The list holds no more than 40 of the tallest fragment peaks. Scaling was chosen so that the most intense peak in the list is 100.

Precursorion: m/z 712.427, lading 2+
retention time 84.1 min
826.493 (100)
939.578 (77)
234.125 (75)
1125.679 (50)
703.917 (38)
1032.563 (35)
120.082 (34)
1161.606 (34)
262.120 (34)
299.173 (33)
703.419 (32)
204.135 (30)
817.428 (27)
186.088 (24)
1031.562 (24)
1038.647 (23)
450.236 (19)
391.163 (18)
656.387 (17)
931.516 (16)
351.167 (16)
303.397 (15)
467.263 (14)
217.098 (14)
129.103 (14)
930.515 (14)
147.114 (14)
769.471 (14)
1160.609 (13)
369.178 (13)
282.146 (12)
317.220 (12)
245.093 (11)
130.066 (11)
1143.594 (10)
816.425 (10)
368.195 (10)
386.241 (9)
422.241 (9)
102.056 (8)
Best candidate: QGISVIGLNRPAAK
Assignment confidence: near certain
Mods: none
Formula: C62H110N20O18
Calculated monoisotopic mass: 1422.8307 Da
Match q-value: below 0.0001
Protein: SD19268p (Dmel\CG8778, A1Z934)
Position in protein: 47-60
Species: Drosophila melanogaster
Observed mass: 1422.839 Da
Order not fixed by the main ion series: Q1-G2, N9-R10, P11-A13
Fragment annotation:
- y1-H2O, 129.103
- y1, 147.114
- b2, 186.088
- b3-NH3, 282.146
- b3, 299.173
- b4-H2O, 368.195
- b4-NH3, 369.178
- y4, 386.241
- b5-H2O, 467.263
- y6, 656.387
- parent-H2O 2+, 703.419
- parent-NH3 2+, 703.917
- y7, 769.471
- y8, 826.493
- y9, 939.578
- y10, 1038.647
- y11, 1125.679

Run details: The sample is from Drosophila melanogaster. Digestion of the proteins employed trypsin. The peptide ions were fragmented by HCD.